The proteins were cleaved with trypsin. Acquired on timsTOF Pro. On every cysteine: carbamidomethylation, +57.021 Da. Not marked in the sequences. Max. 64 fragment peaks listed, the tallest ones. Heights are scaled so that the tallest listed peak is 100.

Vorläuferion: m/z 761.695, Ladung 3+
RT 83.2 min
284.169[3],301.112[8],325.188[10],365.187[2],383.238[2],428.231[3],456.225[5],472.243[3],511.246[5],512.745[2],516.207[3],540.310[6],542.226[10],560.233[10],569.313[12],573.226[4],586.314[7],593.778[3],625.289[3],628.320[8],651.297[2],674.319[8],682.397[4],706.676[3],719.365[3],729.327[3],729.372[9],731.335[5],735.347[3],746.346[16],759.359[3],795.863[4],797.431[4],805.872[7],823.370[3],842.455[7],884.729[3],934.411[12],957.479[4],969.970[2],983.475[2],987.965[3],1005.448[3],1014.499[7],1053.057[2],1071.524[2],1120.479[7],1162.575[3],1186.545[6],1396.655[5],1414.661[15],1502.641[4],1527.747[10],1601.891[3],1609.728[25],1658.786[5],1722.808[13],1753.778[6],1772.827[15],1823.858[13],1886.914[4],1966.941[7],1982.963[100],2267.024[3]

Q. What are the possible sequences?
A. DGQPLNMILDDGGDLTNMVHK
Conf.: firm

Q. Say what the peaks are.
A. 284.169: y2, 301.112: b3, 325.188: int PLN, 365.187: y6 2+, 383.238: y3, 456.225: int PLNM, 511.246: b5, 569.313: int PLNMI, 593.778: y11 2+, 625.289: b6, 628.320: y5, 651.297: y12 2+, 682.397: int PLNMIL, 729.372: y6, 842.455: y7, 957.479: y8, 983.475: y18-NH3 2+, 1014.499: y9, 1071.524: y10, 1186.545: y11, 1396.655: y13-H2O, 1414.661: y13, 1527.747: y14, 1658.786: y15, 1772.827: y16, 1982.963: y18

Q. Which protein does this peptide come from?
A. adenosylhomocysteinase (LOC110527644, A0A8C7LPT5, Oncorhynchus mykiss), residues 139 to 159; it is shared, with other genes numbering 2.

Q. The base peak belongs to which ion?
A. m/z 1982.963 is assigned as y18, that is, the last 18 residues (PLNMILDDGGDLTNMVHK), charge 1+.

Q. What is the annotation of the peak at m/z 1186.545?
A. m/z 1186.545, ion y11, the last 11 residues (DGGDLTNMVHK), charge 1+.

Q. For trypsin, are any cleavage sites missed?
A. There are none.